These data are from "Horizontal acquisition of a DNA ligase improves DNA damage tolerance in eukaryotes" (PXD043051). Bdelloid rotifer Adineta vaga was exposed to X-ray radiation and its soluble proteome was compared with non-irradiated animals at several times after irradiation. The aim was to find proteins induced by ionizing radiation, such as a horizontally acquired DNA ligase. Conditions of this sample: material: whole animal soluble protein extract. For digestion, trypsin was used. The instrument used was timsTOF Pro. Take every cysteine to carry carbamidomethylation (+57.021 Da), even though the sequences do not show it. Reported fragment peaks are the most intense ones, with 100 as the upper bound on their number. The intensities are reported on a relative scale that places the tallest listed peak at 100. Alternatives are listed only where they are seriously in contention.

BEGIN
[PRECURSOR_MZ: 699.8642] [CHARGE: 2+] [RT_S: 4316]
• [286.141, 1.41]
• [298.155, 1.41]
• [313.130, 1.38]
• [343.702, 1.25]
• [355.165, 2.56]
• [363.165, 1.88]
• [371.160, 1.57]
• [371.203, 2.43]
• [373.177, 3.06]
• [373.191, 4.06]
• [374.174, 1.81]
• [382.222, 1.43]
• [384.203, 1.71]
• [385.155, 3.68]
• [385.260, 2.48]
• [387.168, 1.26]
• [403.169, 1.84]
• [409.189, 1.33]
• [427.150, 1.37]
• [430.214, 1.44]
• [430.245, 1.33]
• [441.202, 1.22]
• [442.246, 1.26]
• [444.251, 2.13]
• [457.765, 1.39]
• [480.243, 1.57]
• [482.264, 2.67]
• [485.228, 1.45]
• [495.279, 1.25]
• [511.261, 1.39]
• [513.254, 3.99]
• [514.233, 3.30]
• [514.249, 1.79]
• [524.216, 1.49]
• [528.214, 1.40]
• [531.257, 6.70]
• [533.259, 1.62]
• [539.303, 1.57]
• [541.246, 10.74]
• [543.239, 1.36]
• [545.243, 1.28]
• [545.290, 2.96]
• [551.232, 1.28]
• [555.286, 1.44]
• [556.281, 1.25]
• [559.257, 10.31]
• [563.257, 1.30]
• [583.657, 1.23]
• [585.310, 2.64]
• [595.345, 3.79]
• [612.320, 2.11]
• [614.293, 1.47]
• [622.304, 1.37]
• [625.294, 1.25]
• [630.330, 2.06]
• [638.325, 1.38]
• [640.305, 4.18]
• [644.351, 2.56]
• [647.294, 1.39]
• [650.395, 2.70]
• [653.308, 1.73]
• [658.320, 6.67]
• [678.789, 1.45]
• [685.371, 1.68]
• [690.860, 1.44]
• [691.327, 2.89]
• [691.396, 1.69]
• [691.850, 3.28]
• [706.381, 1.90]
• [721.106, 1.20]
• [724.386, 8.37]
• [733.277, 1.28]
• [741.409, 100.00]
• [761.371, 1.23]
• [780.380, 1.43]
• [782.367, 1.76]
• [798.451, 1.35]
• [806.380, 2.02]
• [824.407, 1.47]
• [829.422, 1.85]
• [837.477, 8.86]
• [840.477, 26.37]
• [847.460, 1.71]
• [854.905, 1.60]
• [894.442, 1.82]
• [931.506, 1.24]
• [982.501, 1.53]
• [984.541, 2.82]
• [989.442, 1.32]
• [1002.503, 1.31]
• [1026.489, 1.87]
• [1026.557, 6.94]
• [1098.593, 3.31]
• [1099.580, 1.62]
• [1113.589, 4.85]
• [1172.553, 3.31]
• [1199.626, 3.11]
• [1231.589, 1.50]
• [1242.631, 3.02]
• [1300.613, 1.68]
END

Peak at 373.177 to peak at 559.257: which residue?
The spacing comes out at 186.080. That corresponds to tryptophan (W), residue mass 186.079.

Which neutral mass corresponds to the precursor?
That works out to 1397.714 Da: (m/z − 1.00728) × 2.

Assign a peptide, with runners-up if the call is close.
1. GVESWVPVCLPR | 99%

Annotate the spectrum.
b3 (286.14), b4-18 (355.17), y6^2+ (371.20), b4 (373.18), int SWV (373.19), y3 (385.26), a5 (531.26), b5-18 (541.25), y4 (545.29), b5 (559.26), a6 (630.33), b6-18 (640.31), y5 (644.35), b6 (658.32), parent-18^2+ (690.86), y6-17 (724.39), y6 (741.41), y7 (840.48), y8 (1026.56), y9 (1113.59), y10 (1242.63)

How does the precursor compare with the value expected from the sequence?
The mass error is +0.9 ppm, as the calculated m/z is 699.8636.

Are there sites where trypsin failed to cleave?
None present.

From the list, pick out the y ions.
y3, y4, y5, y6, y7, y8, y9 and y10.